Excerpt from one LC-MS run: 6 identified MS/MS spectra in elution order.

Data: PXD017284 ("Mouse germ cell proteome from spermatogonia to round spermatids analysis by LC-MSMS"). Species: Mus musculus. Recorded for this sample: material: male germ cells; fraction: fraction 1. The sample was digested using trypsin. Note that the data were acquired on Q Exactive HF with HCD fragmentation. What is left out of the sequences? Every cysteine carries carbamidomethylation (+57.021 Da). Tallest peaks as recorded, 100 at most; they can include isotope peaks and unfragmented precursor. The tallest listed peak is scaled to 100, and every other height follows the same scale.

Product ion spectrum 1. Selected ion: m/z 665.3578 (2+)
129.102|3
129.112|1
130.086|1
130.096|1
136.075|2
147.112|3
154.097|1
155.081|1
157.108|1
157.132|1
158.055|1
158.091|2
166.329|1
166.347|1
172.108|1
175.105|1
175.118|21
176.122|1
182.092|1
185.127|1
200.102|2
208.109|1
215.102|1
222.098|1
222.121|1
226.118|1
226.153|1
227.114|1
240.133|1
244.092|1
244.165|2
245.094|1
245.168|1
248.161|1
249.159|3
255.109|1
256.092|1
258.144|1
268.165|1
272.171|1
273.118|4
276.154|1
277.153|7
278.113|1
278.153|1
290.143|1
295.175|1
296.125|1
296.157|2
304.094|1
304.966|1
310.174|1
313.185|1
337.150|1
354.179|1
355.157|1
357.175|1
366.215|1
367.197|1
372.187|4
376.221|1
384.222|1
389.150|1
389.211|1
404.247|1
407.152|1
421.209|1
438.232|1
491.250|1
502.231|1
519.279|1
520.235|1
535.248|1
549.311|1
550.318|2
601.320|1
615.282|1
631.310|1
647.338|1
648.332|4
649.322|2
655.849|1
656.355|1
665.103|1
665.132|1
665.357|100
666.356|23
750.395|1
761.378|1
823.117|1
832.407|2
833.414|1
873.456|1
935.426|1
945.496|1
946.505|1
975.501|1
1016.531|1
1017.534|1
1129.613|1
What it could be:
1. QALAIANQDKEK with an M+1 precursor 99%
Theoretical neutral mass: 1327.7096 Da
Stretches of unproven order: Q1-A2
Annotated peaks: 147.112 is y1, 276.154 is y2, 404.247 is y3, 519.279 is y4, 647.338 is y5, 761.378 is y6, 832.407 is y7, 945.496 is y8, 1016.531 is y9, 1129.613 is y10, 200.102 is b2, 313.185 is b3, 384.222 is b4, 129.102 is y1-18, 130.086 is y1-17, 258.144 is y2-18, 372.187 is y6-18^2, 182.092 is b2-18, 295.175 is b3-18, 296.157 is b3-17, 366.215 is b4-18, 367.197 is b4-17, 172.108 is a2, 655.849 is precursor-18^2, 656.355 is precursor-17^2, 833.414 is y7+i, 946.505 is y8+i, 1017.534 is y9+i

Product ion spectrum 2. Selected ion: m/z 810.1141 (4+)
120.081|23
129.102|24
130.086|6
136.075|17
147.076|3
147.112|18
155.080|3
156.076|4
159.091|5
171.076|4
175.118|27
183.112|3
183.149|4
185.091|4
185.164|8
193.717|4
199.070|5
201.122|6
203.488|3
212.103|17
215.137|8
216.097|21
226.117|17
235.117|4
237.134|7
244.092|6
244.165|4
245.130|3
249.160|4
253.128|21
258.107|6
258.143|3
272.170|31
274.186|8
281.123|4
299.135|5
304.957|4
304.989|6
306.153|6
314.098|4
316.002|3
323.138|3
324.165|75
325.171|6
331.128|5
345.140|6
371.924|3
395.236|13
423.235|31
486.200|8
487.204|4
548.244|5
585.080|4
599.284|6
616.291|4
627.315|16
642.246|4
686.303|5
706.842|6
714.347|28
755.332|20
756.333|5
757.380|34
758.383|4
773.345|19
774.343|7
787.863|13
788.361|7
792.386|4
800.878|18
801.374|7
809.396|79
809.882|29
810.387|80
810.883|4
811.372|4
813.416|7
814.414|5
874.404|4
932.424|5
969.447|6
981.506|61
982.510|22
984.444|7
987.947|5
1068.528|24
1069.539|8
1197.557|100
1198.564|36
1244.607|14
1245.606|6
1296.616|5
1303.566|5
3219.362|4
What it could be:
1. IPQMESSPNSSSQDFSTSQESPAVSSHEVR with an M+2 precursor 90%
Theoretical neutral mass: 3234.4371 Da
Stretches of unproven order: I1-E5, P8-N9, S10-D14, S16-T17, S18-E20, P22-A23, S26-E28
Annotated peaks: 175.118 is y1, 274.186 is y2, 627.315 is y5, 714.347 is y6, 813.416 is y7, 981.506 is y9, 1068.528 is y10, 706.842 is y13^2, 800.878 is y15^2, 874.404 is y16^2, 599.284 is b5, 686.303 is b6, 773.345 is b7, 984.444 is b9, 755.332 is b7-18, 183.149 is a2, 258.143 is AVS internal, 281.123 is SPN-18 internal, 299.135 is SPN internal, 345.140 is SQE internal, 486.200 is PQME internal, 120.081 is imm F, 487.204 is PQME internal+i, 756.333 is b7-18+i, 774.343 is b7+i, 801.374 is y15^2+i, 814.414 is y7+i, 982.510 is y9+i, 1069.539 is y10+i

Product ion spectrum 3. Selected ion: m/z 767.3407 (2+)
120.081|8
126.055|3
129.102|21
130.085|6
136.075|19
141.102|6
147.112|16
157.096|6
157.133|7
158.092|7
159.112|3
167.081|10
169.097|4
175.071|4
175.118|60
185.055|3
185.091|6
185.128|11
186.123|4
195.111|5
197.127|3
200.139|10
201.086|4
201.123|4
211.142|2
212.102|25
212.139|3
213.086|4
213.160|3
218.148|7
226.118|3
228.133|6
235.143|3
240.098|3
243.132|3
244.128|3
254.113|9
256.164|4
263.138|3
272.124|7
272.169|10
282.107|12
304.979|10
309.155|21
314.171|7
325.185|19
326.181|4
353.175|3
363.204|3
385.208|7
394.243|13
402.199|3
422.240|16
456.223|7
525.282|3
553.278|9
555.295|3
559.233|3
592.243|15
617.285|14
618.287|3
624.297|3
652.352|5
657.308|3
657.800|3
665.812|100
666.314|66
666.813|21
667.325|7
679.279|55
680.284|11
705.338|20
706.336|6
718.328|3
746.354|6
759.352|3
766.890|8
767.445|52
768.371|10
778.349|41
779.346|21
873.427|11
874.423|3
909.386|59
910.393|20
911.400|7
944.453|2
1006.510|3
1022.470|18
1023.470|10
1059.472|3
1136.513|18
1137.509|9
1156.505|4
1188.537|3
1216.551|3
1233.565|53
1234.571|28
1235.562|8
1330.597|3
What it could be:
1. DSPPNLMVSGNMDR with an M+1 precursor 99%
Theoretical neutral mass: 1531.6759 Da
Stretches of unproven order: D1-S2, G10-D13
Annotated peaks: 175.118 is y1, 592.243 is y5, 679.279 is y6, 778.349 is y7, 909.386 is y8, 1022.470 is y9, 1136.513 is y10, 1233.565 is y11, 617.285 is y11^2, 665.812 is y12^2, 624.297 is b6, 158.092 is y1-17, 185.055 is b2-18, 282.107 is b3-18, 175.071 is a2, 272.124 is a3, 157.096 is SP-28 internal, 167.081 is SP-18 internal, 185.091 is SP internal, 195.111 is PP internal, 200.139 is NL-28 internal, 212.102 is PN internal, 226.118 is VSG-18 internal, 228.133 is NL internal, 244.128 is VSG internal, 309.155 is PPN internal, 325.185 is PNL internal, 422.240 is PPNL internal, 456.223 is PNLM internal, 553.278 is PPNLM internal, 555.295 is PNLMV internal, 666.314 is y12^2+i, 666.813 is y12^2+2i, 680.284 is y6+i, 779.346 is y7+i, 910.393 is y8+i, 911.400 is y8+2i, 1023.470 is y9+i, 1137.509 is y10+i, 1234.571 is y11+i

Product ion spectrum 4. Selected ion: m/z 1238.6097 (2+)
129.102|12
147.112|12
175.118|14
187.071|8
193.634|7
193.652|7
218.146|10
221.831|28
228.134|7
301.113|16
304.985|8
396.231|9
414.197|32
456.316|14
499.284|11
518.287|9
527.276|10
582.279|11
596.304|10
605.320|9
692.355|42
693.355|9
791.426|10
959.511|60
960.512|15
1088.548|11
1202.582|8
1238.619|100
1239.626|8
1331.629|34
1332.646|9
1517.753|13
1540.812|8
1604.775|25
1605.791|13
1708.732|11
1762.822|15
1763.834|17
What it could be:
1. IGENLSVSASSVENEPAVSSATQAK with an M+1 precursor 99%
Theoretical neutral mass: 2474.2136 Da
Stretches of unproven order: I1-N4, S6-V7, S8-A9, S11-V12, P16-A17, A21-Q23
Annotated peaks: 147.112 is y1, 218.146 is y2, 518.287 is y5, 605.320 is y6, 692.355 is y7, 791.426 is y8, 959.511 is y10, 1088.548 is y11, 1202.582 is y12, 1331.629 is y13, 1517.753 is y15, 1604.775 is y16, 1762.822 is y18, 414.197 is b4, 527.276 is b5, 129.102 is y1-18, 596.304 is b6-18, 499.284 is a5, 187.071 is GE internal, 228.134 is NL internal, 301.113 is GEN internal, 693.355 is y7+i, 960.512 is y10+i, 1605.791 is y16+i, 1763.834 is y18+i

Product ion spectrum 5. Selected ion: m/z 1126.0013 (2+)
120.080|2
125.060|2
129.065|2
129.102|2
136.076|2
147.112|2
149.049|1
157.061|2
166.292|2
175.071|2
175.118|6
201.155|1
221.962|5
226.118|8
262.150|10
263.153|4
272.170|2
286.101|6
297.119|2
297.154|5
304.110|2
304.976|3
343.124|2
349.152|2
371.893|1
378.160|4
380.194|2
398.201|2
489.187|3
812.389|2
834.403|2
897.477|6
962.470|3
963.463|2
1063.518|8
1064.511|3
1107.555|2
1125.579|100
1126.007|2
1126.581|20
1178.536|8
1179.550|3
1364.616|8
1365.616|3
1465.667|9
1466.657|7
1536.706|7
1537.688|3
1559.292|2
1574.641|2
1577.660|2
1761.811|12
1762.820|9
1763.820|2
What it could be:
1. SSEGQPQATWDTGASSSGPFPR with an M+1 precursor 99%
Theoretical neutral mass: 2248.9985 Da
Stretches of unproven order: G4-Q5, P6-Q7, G13-A14, S15-F20
Annotated peaks: 175.118 is y1, 272.170 is y2, 834.403 is y8, 962.470 is y10, 1063.518 is y11, 1178.536 is y12, 1364.616 is y13, 1465.667 is y14, 1536.706 is y15, 1761.811 is y17, 175.071 is b2, 304.110 is b3, 489.187 is b5, 157.061 is b2-18, 286.101 is b3-18, 343.124 is b4-18, 129.065 is GA internal, 226.118 is QP internal, 297.154 is PQA internal, 398.201 is PQAT internal, 120.080 is imm F, 1365.616 is y13+i, 1762.820 is y17+i, 1763.820 is y17+2i

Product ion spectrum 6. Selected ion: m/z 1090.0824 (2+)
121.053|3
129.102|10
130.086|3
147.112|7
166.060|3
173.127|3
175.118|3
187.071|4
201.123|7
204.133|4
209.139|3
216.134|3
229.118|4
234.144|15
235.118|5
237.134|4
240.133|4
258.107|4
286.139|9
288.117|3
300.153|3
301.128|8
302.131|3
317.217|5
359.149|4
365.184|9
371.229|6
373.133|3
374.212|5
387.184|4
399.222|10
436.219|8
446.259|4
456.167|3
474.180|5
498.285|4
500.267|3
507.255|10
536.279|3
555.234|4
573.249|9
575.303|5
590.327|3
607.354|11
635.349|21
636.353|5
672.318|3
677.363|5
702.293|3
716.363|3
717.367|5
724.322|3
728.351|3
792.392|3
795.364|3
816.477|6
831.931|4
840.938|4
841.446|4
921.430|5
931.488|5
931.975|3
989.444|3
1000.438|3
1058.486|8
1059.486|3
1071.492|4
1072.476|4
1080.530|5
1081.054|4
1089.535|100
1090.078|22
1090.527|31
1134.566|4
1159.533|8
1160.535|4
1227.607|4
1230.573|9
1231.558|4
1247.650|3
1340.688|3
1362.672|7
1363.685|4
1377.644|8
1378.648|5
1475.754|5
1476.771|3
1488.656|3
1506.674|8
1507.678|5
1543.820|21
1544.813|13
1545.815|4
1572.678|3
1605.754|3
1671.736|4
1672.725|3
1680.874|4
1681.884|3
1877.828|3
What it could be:
1. VEGIVHPTTAEIDLKEEIGK with an M+1 precursor 99%
Theoretical neutral mass: 2177.1580 Da
Stretches of unproven order: V1-E2, P7-E11
Annotated peaks: 147.112 is y1, 204.133 is y2, 317.217 is y3, 446.259 is y4, 575.303 is y5, 816.477 is y7, 1543.820 is y14, 1680.874 is y15, 840.938 is y15^2, 229.118 is b2, 286.139 is b3, 399.222 is b4, 498.285 is b5, 635.349 is b6, 1134.566 is b11, 1247.650 is b12, 1362.672 is b13, 1475.754 is b14, 931.488 is b17^2, 129.102 is y1-18, 130.086 is y1-17, 831.931 is y15-18^2, 201.123 is a2, 371.229 is a4, 607.354 is a6, 1081.054 is precursor-17^2, 300.153 is EGI internal, 302.131 is TAE internal, 387.184 is KEE internal, 500.267 is LKEE internal, 636.353 is b6+i, 841.446 is y15^2+i, 1363.685 is b13+i, 1544.813 is y14+i, 1545.815 is y14+2i, 1681.884 is y15+i